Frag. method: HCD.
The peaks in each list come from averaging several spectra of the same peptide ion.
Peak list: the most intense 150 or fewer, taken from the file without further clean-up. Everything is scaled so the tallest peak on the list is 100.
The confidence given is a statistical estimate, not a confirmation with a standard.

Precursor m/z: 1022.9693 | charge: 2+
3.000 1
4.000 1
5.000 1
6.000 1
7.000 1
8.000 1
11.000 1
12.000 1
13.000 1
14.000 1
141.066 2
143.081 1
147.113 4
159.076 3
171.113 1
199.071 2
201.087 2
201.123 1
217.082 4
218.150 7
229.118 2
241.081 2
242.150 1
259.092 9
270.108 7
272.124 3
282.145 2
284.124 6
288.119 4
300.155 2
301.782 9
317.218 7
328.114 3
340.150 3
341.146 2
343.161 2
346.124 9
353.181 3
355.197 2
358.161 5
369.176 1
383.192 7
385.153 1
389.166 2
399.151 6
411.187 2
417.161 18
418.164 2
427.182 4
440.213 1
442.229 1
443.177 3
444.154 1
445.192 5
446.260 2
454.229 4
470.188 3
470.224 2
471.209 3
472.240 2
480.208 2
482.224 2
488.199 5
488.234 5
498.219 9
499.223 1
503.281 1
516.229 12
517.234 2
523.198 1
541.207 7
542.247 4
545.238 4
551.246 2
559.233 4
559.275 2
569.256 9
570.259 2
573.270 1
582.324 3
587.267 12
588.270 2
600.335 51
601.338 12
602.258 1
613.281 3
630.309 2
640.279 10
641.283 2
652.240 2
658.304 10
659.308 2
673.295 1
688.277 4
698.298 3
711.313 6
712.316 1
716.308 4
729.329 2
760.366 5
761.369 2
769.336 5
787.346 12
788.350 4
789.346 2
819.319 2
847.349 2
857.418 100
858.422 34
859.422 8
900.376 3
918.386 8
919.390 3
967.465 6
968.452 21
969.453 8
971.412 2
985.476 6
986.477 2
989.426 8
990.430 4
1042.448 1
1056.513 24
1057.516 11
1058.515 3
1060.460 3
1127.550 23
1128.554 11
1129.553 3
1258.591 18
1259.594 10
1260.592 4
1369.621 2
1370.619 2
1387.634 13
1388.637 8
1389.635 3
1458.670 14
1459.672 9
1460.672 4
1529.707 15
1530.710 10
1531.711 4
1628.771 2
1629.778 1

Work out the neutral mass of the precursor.
2043.924 Da, found by subtracting 1.00728 from the m/z and multiplying the difference by 2.

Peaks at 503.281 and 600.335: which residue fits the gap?
Here the gap is 97.054, a match for proline (P) with its residue mass of 97.053.

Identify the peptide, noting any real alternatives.
- ASEEVAAEMAAQPC(cam)PGEVAK	firm

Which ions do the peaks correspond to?
147.113 (y1), 218.150 (y2), 317.218 (y3), 446.260 (y4), 503.281 (y5), 600.335 (y6), 760.366 (y7), 857.418 (y8), 985.476 (y9), 1056.513 (y10), 1127.550 (y11), 1258.591 (y12), 1387.634 (y13), 1458.670 (y14), 1529.707 (y15), 1628.771 (y16), 159.076 (b2), 288.119 (b3), 417.161 (b4), 516.229 (b5), 587.267 (b6), 658.304 (b7), 787.346 (b8), 918.386 (b9), 989.426 (b10), 1060.460 (b11), 201.123 (y2-17), 582.324 (y6-18), 967.465 (y9-18), 968.452 (y9-17), 1369.621 (y13-18), 141.066 (b2-18), 270.108 (b3-18), 399.151 (b4-18), 498.219 (b5-18), 569.256 (b6-18), 769.336 (b8-18), 900.376 (b9-18), 971.412 (b10-18), 1042.448 (b11-18), 389.166 (a4), 488.234 (a5), 559.275 (a6), 630.309 (a7), 143.081 (int AA), 171.113 (int VA), 199.071 (int SE-18), 201.087 (int AE), 217.082 (int SE), 229.118 (int EV), 241.081 (int EE-18), 242.150 (int VAA), 259.092 (int EE), 272.124 (int AAE), 282.145 (int EVA-18), 284.124 (int PGE), 300.155 (int EVA), 328.114 (int SEE-18), 340.150 (int EEV-18), 346.124 (int SEE), 358.161 (int EEV), 383.192 (int PGEV), 444.154 (int C(cam)PGE), 445.192 (int SEEV), 454.229 (int PGEVA), 541.207 (int PC(cam)PGE), 640.279 (int PC(cam)PGEV), 418.164 (b4 M+1), 499.223 (b5-18 M+1), 517.234 (b5 M+1), 570.259 (b6-18 M+1), 588.270 (b6 M+1), 601.338 (y6 M+1), 641.283 (int PC(cam)PGEV M+1), 659.308 (b7 M+1), 761.369 (y7 M+1), 788.350 (b8 M+1), 789.346 (b8 M+2), 858.422 (y8 M+1), 859.422 (y8 M+2), 919.390 (b9 M+1), 969.453 (y9-17 M+1), 986.477 (y9 M+1), 990.430 (b10 M+1), 1057.516 (y10 M+1), 1058.515 (y10 M+2), 1128.554 (y11 M+1), 1129.553 (y11 M+2), 1259.594 (y12 M+1), 1260.592 (y12 M+2), 1370.619 (y13-18 M+1), 1388.637 (y13 M+1), 1389.635 (y13 M+2), 1459.672 (y14 M+1), 1460.672 (y14 M+2), 1530.710 (y15 M+1), 1531.711 (y15 M+2), 1629.778 (y16 M+1)

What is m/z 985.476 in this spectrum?
The peak at m/z 985.476 belongs to y9, i.e. the last 9 residues (QPCPGEVAK), charge 1+.

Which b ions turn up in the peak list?
b2, b3, b4, b5, b6, b7, b8, b9, b10 and b11.

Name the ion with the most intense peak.
Peak m/z 857.418 -> y8: the last 8 residues (PCPGEVAK), charge 1+.

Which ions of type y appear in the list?
y1, y2, y3, y4, y5, y6, y7, y8, y9, y10, y11, y12, y13, y14, y15 and y16.